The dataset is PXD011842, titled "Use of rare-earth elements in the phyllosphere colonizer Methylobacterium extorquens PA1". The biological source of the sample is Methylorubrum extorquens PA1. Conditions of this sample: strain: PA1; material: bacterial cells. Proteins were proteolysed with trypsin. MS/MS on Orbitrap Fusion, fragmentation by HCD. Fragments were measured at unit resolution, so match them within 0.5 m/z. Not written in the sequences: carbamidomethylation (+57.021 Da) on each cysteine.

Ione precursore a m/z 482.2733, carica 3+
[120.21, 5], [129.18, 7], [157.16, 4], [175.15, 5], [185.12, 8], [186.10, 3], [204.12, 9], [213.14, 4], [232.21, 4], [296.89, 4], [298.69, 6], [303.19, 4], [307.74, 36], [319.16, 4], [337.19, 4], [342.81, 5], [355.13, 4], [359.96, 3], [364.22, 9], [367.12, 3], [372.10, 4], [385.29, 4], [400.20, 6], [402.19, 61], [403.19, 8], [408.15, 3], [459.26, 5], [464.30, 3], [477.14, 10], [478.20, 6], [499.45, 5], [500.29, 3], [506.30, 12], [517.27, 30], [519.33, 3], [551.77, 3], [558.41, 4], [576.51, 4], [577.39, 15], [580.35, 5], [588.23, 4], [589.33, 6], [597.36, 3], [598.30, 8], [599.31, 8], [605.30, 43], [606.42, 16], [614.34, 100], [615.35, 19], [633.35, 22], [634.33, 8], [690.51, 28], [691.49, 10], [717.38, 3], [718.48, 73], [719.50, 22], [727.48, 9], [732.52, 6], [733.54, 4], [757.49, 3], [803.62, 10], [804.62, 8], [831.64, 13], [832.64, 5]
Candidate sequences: {"RWYVILPDGLGR": "near certain, 99%"}
PTMs: none
Elemental formula: C68H105N19O16
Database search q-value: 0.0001
Observed mass: 1443.798 Da
Assigned peaks:
[120.21, 5] "?", [129.18, 7] "a1", [157.16, 4] "y1-H2O", [175.15, 5] "y1", [185.12, 8] "?", [186.10, 3] "?", [204.12, 9] "?", [213.14, 4] "?", [232.21, 4] "y2", [296.89, 4] "?", [298.69, 6] "?", [303.19, 4] "?", [307.74, 36] "y6++", [319.16, 4] "?", [337.19, 4] "?", [342.81, 5] "?", [355.13, 4] "?", [359.96, 3] "?", [364.22, 9] "y7++", [367.12, 3] "?", [372.10, 4] "?", [385.29, 4] "y4-NH3", [400.20, 6] "?", [402.19, 61] "y4", [403.19, 8] "y4 iso1", [408.15, 3] "?", [459.26, 5] "?", [464.30, 3] "?", [477.14, 10] "?", [478.20, 6] "?", [499.45, 5] "?", [500.29, 3] "?", [506.30, 12] "b3", [517.27, 30] "y5", [519.33, 3] "?", [551.77, 3] "?", [558.41, 4] "?", [576.51, 4] "?", [577.39, 15] "a4", [580.35, 5] "?", [588.23, 4] "?", [589.33, 6] "?", [597.36, 3] "?", [598.30, 8] "b10-H2O++", [599.31, 8] "?", [605.30, 43] "b4", [606.42, 16] "b4 iso1", [614.34, 100] "y6", [615.35, 19] "y6 iso1", [633.35, 22] "?", [634.33, 8] "?", [690.51, 28] "a5", [691.49, 10] "?", [717.38, 3] "?", [718.48, 73] "b5", [719.50, 22] "b5 iso1", [727.48, 9] "y7", [732.52, 6] "?", [733.54, 4] "?", [757.49, 3] "?", [803.62, 10] "?", [804.62, 8] "?", [831.64, 13] "b6", [832.64, 5] "b6 iso1"